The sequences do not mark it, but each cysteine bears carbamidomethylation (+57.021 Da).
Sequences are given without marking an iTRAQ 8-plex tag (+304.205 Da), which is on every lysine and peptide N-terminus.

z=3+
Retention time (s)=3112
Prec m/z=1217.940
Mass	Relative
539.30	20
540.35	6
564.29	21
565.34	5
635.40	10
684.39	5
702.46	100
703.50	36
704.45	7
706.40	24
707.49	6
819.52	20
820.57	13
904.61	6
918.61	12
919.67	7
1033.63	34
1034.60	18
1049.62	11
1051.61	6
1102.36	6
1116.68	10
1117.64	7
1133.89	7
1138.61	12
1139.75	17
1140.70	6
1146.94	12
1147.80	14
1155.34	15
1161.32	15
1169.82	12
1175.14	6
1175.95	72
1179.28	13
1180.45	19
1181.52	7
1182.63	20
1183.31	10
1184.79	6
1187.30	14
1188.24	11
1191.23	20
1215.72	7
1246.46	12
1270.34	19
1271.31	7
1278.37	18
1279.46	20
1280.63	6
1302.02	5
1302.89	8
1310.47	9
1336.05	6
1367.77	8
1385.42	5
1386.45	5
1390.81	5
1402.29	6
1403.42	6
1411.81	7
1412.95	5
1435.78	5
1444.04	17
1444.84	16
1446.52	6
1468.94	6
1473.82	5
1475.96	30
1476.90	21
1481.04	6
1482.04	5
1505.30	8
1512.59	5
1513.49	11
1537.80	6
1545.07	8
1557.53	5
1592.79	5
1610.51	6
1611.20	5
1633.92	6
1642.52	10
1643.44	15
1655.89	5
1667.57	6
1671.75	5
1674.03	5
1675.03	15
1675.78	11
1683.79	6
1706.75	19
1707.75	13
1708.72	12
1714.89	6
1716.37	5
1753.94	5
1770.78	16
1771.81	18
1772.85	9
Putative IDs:
1) SGDAAIVDM[Oxidation]VPGKPM[Dioxidation]CVESFSDYPPLGR - 0.35
2) another sequence or form - 0.65
Observed mass: 3650.798 Da
Matched peaks: 539.30 -> y5+, 702.46 -> y6+, 904.61 -> y8+, 1051.61 -> y9+, 1187.30 -> y18++, 1310.47 -> y20++, 1367.77 -> y21++, 1473.82 -> y23++, 1545.07 -> y25++, 564.29 -> b3+, 635.40 -> b4+, 706.40 -> b5+, 819.52 -> b6+, 918.61 -> b7+, 1033.63 -> b8+, 1180.45 -> b9+, 1475.96 -> b22++, 1557.53 -> b23++, 1671.75 -> y14-H2O+, 1138.61 -> y10+ or y17++, 540.35 -> y5+ iso1, 565.34 -> b3+ iso1, 703.50 -> y6+ iso1, 707.49 -> b5+ iso1, 820.57 -> b6+ iso1, 919.67 -> b7+ iso1, 1034.60 -> b8+ iso1, 1181.52 -> b9+ iso1

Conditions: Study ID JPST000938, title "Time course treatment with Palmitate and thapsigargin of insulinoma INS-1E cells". Derived from Rattus rattus. Recorded for this sample: material: INS-1E insulinoma cells; strain: INS-1E. Proteins were proteolysed with trypsin. Fragmentation was carried out by CID, with LTQ Orbitrap Velos as the instrument. Fragment m/z values are accurate only to about 0.5.